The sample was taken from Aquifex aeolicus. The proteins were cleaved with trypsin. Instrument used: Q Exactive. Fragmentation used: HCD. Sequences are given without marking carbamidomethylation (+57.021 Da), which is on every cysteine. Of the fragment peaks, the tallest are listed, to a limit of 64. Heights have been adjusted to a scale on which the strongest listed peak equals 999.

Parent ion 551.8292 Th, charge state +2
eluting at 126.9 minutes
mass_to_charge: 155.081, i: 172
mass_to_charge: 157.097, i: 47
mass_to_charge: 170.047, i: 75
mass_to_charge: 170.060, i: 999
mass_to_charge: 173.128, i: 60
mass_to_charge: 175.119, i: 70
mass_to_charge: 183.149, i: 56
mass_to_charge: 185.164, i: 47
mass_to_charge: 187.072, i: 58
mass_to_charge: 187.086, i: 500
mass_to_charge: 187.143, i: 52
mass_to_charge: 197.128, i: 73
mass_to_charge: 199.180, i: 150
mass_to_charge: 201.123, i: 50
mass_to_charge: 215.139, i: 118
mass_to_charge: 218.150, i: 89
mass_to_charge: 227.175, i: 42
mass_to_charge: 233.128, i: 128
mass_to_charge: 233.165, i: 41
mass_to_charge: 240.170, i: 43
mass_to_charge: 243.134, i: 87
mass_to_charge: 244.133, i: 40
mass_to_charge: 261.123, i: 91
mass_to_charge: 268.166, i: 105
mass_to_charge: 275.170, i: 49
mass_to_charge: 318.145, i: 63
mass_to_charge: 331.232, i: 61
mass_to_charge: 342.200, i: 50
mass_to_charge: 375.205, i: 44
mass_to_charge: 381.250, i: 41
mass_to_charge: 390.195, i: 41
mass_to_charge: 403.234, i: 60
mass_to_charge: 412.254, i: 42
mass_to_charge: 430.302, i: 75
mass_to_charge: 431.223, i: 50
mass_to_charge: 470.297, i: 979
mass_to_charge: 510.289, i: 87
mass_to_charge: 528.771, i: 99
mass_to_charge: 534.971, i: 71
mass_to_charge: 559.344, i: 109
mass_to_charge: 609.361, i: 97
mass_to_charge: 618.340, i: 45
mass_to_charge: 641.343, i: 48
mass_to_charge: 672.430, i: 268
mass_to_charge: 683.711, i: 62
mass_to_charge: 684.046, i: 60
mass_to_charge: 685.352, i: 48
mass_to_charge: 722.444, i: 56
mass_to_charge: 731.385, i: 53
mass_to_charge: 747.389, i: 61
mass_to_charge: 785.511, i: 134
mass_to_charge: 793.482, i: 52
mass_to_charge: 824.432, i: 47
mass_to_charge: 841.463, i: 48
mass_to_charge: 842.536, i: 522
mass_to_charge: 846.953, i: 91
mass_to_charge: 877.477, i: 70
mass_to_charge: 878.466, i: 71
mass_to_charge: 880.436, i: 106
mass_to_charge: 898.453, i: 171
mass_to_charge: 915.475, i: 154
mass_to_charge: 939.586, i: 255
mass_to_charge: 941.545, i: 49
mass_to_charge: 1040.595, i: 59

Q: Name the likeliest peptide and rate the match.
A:
* YPGLLEVLAK 99%

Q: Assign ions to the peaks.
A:
- 201.123: y2-NH3
- 218.150: y2
- 233.128: a2
- 261.123: b2
- 268.166: int. PGL
- 318.145: b3
- 331.232: y3
- 342.200: int. LEV
- 381.250: int. PGLL
- 403.234: a4
- 430.302: y4
- 431.223: b4
- 470.297: y9++
- 510.289: int. PGLLE
- 559.344: y5
- 609.361: int. PGLLEV
- 672.430: y6
- 785.511: y7
- 842.536: y8
- 939.586: y9